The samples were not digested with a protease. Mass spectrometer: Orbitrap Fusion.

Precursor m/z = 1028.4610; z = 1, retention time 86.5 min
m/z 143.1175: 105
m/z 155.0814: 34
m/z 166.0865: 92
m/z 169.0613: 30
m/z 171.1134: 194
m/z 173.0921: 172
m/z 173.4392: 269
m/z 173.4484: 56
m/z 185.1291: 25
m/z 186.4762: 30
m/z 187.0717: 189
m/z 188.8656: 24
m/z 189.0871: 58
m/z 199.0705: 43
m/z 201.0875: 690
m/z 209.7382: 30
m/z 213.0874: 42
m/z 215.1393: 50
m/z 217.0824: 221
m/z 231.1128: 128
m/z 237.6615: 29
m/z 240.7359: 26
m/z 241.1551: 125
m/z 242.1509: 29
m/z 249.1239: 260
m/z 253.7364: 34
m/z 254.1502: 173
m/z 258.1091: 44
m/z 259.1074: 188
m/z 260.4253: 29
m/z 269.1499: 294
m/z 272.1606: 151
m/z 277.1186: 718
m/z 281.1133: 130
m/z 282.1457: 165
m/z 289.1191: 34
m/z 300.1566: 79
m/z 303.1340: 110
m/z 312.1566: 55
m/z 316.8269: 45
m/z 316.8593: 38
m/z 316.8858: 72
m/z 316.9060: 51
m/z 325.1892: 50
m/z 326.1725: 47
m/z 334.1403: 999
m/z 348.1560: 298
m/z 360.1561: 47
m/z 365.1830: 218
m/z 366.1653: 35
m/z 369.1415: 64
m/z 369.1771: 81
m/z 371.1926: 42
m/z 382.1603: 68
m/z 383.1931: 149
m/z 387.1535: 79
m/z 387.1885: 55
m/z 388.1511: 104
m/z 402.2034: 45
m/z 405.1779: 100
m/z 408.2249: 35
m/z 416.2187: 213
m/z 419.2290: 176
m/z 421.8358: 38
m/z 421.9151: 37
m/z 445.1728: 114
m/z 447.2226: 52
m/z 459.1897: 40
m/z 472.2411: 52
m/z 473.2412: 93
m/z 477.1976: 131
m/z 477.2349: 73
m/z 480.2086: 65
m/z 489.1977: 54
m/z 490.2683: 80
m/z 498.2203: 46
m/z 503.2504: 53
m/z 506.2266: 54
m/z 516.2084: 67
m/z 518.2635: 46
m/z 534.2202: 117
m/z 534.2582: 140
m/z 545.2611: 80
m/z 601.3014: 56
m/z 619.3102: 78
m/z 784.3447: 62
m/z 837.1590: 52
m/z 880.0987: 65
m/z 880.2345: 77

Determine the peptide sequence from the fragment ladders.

Precursor at m/z 1028.4610 and 1+, hence neutral mass 1027.454 Da.

y-ion series, C-terminus onward, starting at 19.018 (water plus a proton):
y1 166.0865: +147.0687 = F
y2 281.1133: +115.0268 = D
y3 382.1603: +101.0470 = T
The gap from the last y ion to the whole peptide (MH+) is 646.30, which corresponds to an unread stretch

b series read N-terminus first; origin at a proton (1.007):
b2 201.0875: +200.0802 = perhaps A + E, or C + P (order unknown)
b3 348.1560: +147.0685 = F
b4 477.1976: +129.0416 = E
b5 534.2202: +57.0226 = G

From b 534.2202, y 382.1603 and the neutral mass: 113.09 = L/I

What the steps support is <gap 200.0802>FEGLTDF; they leave the rest open. I and L are not distinguished.

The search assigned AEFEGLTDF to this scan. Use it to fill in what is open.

- AE: calculated 200.080, observed 200.0802
Its calculated mass is 1027.450 Da, and the precursor gives 1027.454.

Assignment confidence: 99%
Assignments: y1 at 166.09, y2 at 281.11, y3 at 382.16, b2 at 201.09, b3 at 348.16, b4 at 477.20, b5 at 534.22, y4-H2O at 477.23, y5-H2O at 534.26, b4-H2O at 459.19, b5-H2O at 516.21, a2 at 173.09, a5 at 506.23, int GLT-H2O at 254.15, int GLT at 272.16, int EGL-H2O at 282.15, int EGL at 300.16, int FEG at 334.14, int GLTD at 387.19, int FEGL at 447.22